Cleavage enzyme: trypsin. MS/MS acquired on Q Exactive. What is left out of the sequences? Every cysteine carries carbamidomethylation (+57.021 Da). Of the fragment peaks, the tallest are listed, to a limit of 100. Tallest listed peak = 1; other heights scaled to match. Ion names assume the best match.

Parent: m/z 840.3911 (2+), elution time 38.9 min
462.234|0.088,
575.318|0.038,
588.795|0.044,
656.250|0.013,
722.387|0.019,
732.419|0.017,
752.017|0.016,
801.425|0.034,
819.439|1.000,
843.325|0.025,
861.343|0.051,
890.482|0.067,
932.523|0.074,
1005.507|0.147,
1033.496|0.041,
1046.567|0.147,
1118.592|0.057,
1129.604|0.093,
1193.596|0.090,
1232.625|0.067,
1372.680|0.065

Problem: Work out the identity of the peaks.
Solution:
462.23 → y4
575.32 → y5 +L
722.39 → y6 +F
819.44 → y7 +P
932.52 → y8 +I
1046.57 → y9 +N
1193.60 → y10 +M(ox)
861.34 → b7
801.43 → y7-H2O
1129.60 → y10-CH4SO
588.80 → y10-NH3++
843.33 → b7-H2O

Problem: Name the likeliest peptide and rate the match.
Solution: DQDQM(ox)NIPFLSAER [0.99]

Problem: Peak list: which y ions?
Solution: y4, y5, y6, y7, y8, y9 and y10.

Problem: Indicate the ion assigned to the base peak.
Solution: m/z 819.439 is due to y7, that is, the last 7 residues (PFLSAER), charge 1+.

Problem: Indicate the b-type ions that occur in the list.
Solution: b7.